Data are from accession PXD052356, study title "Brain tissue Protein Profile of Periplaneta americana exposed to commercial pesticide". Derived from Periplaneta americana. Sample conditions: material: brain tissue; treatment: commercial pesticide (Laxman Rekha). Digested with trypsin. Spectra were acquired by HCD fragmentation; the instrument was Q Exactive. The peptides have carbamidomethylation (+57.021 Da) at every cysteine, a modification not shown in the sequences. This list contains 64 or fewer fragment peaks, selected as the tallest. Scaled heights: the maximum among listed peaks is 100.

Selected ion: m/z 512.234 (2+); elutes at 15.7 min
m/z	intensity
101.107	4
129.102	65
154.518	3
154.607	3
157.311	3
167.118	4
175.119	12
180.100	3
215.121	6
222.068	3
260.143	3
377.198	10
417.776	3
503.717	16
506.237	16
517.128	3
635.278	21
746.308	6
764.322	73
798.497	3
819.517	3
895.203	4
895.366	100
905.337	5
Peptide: KMEEEMAR, probability 99%
Modifications: none
Chemical formula: C40H70N12O15S2
Calculated monoisotopic mass: 1022.4525 Da
Share of listed intensity explained: 70%
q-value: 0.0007
Organism: Periplaneta americana
Order not fixed by the main ion series: M6-A7
Ion assignments: 101.107 = a1+, 175.119 = y1+, 260.143 = b2+, 377.198 = y3+, 503.717 = precursor-NH3++, 506.237 = y4+, 635.278 = y5+, 746.308 = y6-H2O+, 764.322 = y6+, 895.366 = y7+